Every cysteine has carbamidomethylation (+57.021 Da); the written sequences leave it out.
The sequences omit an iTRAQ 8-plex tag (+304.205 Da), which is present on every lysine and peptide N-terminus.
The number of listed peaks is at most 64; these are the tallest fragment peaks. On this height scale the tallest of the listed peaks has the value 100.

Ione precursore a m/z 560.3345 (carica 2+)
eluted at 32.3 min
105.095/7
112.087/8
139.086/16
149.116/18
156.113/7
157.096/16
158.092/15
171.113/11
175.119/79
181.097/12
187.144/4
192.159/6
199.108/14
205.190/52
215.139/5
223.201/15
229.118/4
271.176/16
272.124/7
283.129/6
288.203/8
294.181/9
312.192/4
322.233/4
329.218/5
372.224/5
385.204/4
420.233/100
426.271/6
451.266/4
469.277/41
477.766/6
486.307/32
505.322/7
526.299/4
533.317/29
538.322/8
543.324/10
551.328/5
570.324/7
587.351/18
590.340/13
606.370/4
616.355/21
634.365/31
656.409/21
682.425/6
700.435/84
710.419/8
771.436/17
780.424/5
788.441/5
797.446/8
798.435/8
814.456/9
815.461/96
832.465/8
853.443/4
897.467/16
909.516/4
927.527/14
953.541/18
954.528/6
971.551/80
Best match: DITPTLR, 95%
Elemental formula: C42[13C]7H86N13[15N]O15; Calculated monoisotopic mass: 1118.6602 Da; Share of listed intensity explained: 53%; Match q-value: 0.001; Measured neutral mass: 1118.654 Da; Order taken from the database: P4-T5
Assignments:
105.095/7 ?
112.087/8 immonium R-NH3
139.086/16 ?
149.116/18 ?
156.113/7 ?
157.096/16 ?
158.092/15 y_1-NH3
171.113/11 int TP-CO
175.119/79 y_1
181.097/12 int TP-H2O
187.144/4 int IT-CO
192.159/6 ?
199.108/14 int TP
205.190/52 ?
215.139/5 int IT
223.201/15 ?
229.118/4 ?
271.176/16 y_2-NH3
272.124/7 ?
283.129/6 ?
288.203/8 y_2
294.181/9 y_5²⁺
312.192/4 int ITP
322.233/4 ?
329.218/5 ?
372.224/5 y_3-NH3
385.204/4 ?
420.233/100 b_1
426.271/6 ?
451.266/4 ?
469.277/41 y_4-NH3
477.766/6 ?
486.307/32 y_4
505.322/7 a_2
526.299/4 ?
533.317/29 b_2
538.322/8 ?
543.324/10 ?
551.328/5 p-H2O²⁺
570.324/7 y_5-NH3
587.351/18 y_5
590.340/13 ?
606.370/4 a_3
616.355/21 b_3-H2O
634.365/31 b_3
656.409/21 ?
682.425/6 y_6-H2O
700.435/84 y_6
710.419/8 ?
771.436/17 ?
780.424/5 ?
788.441/5 ?
797.446/8 ?
798.435/8 ?
814.456/9 b_5-H2O
815.461/96 ?
832.465/8 b_5
853.443/4 ?
897.467/16 ?
909.516/4 ?
927.527/14 ?
953.541/18 ?
954.528/6 ?
971.551/80 ?

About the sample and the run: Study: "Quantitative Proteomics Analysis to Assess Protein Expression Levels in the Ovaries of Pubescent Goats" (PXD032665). The biological material was derived from Capra hircus. The sample: strain: Anhui white goat; material: ovary; itraq mix: prepubertal and pubertal ovaries. Digestion was done with trypsin. Spectra were acquired on Q Exactive HF.